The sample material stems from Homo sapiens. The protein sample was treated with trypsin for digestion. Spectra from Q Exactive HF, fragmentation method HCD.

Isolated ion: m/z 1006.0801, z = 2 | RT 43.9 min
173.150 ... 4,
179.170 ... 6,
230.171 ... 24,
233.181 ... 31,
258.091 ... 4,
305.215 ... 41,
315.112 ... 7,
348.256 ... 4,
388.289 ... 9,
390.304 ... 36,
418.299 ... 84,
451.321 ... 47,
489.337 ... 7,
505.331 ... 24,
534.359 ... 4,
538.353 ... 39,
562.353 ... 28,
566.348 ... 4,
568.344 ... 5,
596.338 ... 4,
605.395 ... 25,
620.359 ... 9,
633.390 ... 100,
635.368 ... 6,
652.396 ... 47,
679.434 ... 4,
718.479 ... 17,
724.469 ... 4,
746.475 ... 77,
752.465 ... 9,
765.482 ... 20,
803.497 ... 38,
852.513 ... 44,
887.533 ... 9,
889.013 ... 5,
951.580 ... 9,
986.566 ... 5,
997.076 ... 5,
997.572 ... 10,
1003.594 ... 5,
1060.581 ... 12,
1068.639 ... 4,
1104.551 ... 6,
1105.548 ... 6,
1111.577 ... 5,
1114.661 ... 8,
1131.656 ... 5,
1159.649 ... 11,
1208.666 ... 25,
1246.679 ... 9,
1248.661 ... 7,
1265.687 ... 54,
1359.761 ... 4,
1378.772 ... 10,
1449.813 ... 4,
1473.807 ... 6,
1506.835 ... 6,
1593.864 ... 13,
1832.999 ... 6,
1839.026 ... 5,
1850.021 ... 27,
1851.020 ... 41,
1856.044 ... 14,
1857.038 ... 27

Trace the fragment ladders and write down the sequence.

The precursor is at m/z 1006.0801, its charge is 2+, and its neutral mass is 2010.146 Da.

From a start of water plus a proton (19.018), the y ions read from the C-terminal end:
y1 451.321: +432.303 = K(+304.21)
y2 538.353: +87.032 = S
y3 652.396: +114.043 = N
y4 765.482: +113.086 = L/I
y5 852.513: +87.031 = S
y6 951.580: +99.067 = V
y8 1208.666: +257.086 = a gap that may be C(+57.02) + P, or E + Q (this step gives no order)
y9 1265.687: +57.021 = G
y10 1378.772: +113.085 = L/I
y11 1449.813: +71.041 = A
y12 1506.835: +57.022 = G
y13 1593.864: +87.029 = S
Beyond the last y ion, up to the whole peptide (MH+): 417.29 = L/I with the terminal +304.21

b-ion series, N-terminus onward, starting at 1.007 (a proton):
b1 418.299: +417.292 = L/I with the terminal +304.21
b2 505.331: +87.032 = S
b3 562.353: +57.022 = G
b4 633.390: +71.037 = A
b5 746.475: +113.085 = L/I
b6 803.497: +57.022 = G
b8 1060.581: +257.084 = a gap that may be C(+57.02) + P, or E + Q (this step gives no order)
b9 1159.649: +99.068 = V
b10 1246.679: +87.030 = S
b11 1359.761: +113.082 = L/I
b12 1473.807: +114.046 = N
(MH+ - H2O) less the final b ion: 519.34 = a gap that may be K(+304.21) + S (this step gives no order)

Together the steps give [+304.2071]-LSGALG<gap 257.084>VSLNSK[+304.2071], with each open stretch written as its mass. Leu and Ile weigh the same, so both are written L.

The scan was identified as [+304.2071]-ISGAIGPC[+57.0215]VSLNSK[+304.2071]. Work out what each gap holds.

257.084 Da is PC[+57.0215], whose residues add up to 257.083.
Its calculated mass is 2010.143 Da, and the precursor gives 2010.146.

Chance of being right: 0.99
Identified fragments:
internal PC[+57.0215]: 258.091
tag ion: 305.215
internal GPC[+57.0215]: 315.112
a1+: 390.304
b1+: 418.299
y1+: 451.321
b2+: 505.331
a3+: 534.359
y2+: 538.353
b3+: 562.353
a4+: 605.395
b4+: 633.390
y3-NH3+: 635.368
y3+: 652.396
a5+: 718.479
b5+: 746.475
y4+: 765.482
b6+: 803.497
y5+: 852.513
y6+: 951.580
prec-H2O++: 997.076
prec-NH3++: 997.572
b8+: 1060.581
a9+: 1131.656
b9+: 1159.649
y8+: 1208.666
b10+: 1246.679
y9-NH3+: 1248.661
y9+: 1265.687
b11+: 1359.761
y10+: 1378.772
y11+: 1449.813
b12+: 1473.807
y12+: 1506.835
y13+: 1593.864